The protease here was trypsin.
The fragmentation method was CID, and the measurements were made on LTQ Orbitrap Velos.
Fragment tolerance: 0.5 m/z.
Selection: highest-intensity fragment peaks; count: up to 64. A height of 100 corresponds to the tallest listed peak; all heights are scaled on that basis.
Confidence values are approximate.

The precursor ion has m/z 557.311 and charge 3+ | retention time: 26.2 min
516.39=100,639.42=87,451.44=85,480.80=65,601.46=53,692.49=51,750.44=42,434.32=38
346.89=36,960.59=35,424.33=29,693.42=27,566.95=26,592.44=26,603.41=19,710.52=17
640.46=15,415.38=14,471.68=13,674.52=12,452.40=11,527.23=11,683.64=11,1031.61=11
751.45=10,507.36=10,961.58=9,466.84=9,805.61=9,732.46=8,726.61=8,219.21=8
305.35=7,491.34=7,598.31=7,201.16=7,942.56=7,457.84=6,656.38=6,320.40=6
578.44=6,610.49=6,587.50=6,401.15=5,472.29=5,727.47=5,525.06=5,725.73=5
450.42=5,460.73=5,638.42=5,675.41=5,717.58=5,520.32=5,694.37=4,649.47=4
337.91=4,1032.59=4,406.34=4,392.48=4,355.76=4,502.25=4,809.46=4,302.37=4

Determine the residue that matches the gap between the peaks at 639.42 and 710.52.
The step is 71.10; alanine (A) has residue mass 71.04 and matches it.

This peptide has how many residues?
It has 11 residues.

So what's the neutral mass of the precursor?
That works out to 1668.911 Da: (m/z − 1.00728) × 3.

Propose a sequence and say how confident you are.
[iTRAQ8plex]-EGSDGPLATSK[iTRAQ8plex] 0.99

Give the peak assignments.
451.44 y1
639.42 y3
320.40 y3^2+
710.52 y4
355.76 y4^2+
434.32 b1
491.34 b2
578.44 b3
750.44 b5
424.33 b6^2+
960.59 b7
480.80 b7^2+
1031.61 b8
516.39 b8^2+
566.95 b9^2+
520.32 y2-18
692.49 y4-18
805.61 y5-18
732.46 b5-18
415.38 b6-18^2+
942.56 b7-18
507.36 b8-18^2+
601.46 b10-18^2+
406.34 a1
452.40 y1 13C
640.46 y3 13C
751.45 b5 13C
961.58 b7 13C
1032.59 b8 13C

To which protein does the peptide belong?
Signal recognition particle receptor subunit alpha (Srpra, Q3KRC3, Rattus norvegicus), residues 175 to 185.